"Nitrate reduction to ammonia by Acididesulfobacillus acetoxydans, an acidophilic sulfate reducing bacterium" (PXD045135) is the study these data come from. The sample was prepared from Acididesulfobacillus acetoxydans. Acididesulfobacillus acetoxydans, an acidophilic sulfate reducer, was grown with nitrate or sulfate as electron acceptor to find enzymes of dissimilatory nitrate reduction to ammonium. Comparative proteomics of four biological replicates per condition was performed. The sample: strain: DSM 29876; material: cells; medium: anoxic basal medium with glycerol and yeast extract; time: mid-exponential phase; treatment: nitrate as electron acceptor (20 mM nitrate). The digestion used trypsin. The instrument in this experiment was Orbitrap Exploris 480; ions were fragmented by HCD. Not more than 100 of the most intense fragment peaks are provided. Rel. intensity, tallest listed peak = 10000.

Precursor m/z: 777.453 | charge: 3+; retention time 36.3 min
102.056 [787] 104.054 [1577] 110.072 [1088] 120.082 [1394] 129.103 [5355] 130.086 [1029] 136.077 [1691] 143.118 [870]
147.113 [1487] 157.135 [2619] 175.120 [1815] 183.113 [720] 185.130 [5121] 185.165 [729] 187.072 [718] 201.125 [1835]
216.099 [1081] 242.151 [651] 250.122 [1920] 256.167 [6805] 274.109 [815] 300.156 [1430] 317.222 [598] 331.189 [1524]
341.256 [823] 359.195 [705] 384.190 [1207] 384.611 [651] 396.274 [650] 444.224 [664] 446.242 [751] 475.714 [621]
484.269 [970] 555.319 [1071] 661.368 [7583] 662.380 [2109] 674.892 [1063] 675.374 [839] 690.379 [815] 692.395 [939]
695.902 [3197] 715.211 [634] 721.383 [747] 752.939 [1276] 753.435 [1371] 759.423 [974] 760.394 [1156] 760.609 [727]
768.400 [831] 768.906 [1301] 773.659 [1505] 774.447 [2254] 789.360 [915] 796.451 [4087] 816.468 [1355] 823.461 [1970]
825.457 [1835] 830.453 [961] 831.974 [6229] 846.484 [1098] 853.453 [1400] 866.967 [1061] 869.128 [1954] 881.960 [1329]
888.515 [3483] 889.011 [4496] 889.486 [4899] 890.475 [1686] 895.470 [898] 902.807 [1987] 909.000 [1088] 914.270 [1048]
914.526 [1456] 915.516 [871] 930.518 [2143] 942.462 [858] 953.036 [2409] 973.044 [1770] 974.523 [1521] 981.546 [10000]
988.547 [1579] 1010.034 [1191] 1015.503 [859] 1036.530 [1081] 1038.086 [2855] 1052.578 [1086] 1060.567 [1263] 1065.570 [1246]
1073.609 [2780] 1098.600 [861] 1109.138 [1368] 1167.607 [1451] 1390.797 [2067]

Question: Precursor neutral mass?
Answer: A neutral mass of 2329.337 Da follows from (m/z − 1.00728) × 3.

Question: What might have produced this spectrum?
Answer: LAALGELASGVAHEIRNPLTAVK, probability 0.99

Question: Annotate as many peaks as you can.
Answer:
imm(E): 102.056
imm(H): 110.072
y1-H2O: 129.103
y1-NH3: 130.086
y1: 147.113
a2: 157.135
b2: 185.130
y4-NH3(2+): 201.125
int. ASG: 216.099
int. ALG: 242.151
b3: 256.167
int. LGE: 300.156
y3: 317.222
b6: 555.319
y12(2+): 674.892
y20(3+): 692.395
y14(2+): 752.939
y14(2+) isotope: 753.435
y15(2+): 796.451
y16-NH3(2+): 823.461
y16(2+): 831.974
y17(2+): 888.515
y17(2+) isotope: 889.011
y18(2+): 953.036
y19-NH3(2+): 973.044
y19(2+): 981.546
y20(2+): 1038.086
y21(2+): 1073.609
y22(2+): 1109.138